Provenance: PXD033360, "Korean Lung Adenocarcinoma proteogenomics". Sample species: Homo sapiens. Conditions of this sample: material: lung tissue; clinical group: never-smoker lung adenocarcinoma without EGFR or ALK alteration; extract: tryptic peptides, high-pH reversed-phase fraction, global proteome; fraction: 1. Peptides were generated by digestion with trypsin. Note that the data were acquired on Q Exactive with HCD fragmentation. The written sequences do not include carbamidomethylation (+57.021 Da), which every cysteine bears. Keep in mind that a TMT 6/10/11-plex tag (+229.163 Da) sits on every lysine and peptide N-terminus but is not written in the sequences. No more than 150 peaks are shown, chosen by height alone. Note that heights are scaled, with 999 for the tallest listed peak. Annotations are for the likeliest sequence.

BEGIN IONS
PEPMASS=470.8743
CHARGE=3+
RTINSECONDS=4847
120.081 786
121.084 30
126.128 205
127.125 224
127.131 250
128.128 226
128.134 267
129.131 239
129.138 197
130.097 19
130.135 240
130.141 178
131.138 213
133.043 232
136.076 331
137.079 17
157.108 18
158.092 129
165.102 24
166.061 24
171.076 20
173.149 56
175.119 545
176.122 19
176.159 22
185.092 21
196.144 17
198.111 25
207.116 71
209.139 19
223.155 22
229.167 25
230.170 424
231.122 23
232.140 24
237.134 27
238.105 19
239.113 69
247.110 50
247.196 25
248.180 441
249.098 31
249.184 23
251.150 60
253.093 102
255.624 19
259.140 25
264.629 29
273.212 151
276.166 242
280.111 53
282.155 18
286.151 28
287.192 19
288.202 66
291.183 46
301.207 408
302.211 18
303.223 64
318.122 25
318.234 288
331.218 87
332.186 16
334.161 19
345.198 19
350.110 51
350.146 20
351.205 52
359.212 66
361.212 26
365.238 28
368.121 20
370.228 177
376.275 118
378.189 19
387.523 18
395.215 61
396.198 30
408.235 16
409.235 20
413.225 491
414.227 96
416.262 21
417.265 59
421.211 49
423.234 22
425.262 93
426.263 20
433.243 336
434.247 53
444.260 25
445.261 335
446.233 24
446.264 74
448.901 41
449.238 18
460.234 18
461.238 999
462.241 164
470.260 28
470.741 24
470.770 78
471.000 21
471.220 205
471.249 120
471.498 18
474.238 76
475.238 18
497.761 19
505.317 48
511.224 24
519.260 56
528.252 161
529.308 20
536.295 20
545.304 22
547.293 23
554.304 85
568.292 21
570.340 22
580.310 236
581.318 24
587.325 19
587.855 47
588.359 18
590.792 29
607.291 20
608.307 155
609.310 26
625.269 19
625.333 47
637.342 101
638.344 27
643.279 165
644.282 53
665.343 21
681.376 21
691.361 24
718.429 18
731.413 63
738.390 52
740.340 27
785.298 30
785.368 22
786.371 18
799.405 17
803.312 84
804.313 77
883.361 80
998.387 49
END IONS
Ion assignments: 175.119 is y1 +R | 276.166 is y2 +T | 413.225 is y3 +H | 207.116 is y3++ | 528.252 is y4 +D | 264.629 is y4++ | 643.279 is y5 +D | 803.312 is y6 +C | 301.207 is b1 +A | 461.238 is b2 +C | 608.307 is b3 +F | 883.361 is b5 +CD | 998.387 is b6 +D | 157.108 is y1-H2O | 158.092 is y1-NH3 | 259.140 is y2-NH3 | 395.215 is y3-H2O | 396.198 is y3-NH3 | 198.111 is y3-H2O++ | 511.224 is y4-NH3 | 255.624 is y4-H2O++ | 625.269 is y5-H2O | 785.298 is y6-H2O | 273.212 is a1 | 433.243 is a2 | 580.310 is a3 | 239.113 is int. HT | 253.093 is int. DH | 368.121 is int. DDH | 120.081 is imm. F | 133.043 is imm. C(cam) | 230.170 is whole tag | 126.128 is reporter ion | 127.125 is reporter ion | 127.131 is reporter ion | 128.128 is reporter ion | 128.134 is reporter ion | 129.131 is reporter ion | 129.138 is reporter ion | 130.135 is reporter ion | 130.141 is reporter ion | 131.138 is reporter ion | 121.084 is imm. F isotope | 176.122 is y1 isotope | 302.211 is b1 isotope | 414.227 is y3 isotope | 434.247 is a2 isotope | 462.241 is b2 isotope | 581.318 is a3 isotope | 609.310 is b3 isotope | 644.282 is y5 isotope | 804.313 is y6 isotope
Suggested sequence: ACFCDDHTR
Match confidence: near certain
Molecular formula: C54[13C]4H88N17[15N]O19S2
Intensity explained: 64%
Bonds covered: 8 of 8
Precursor neutral mass: 1409.601 Da
Residues whose order the peaks leave open: none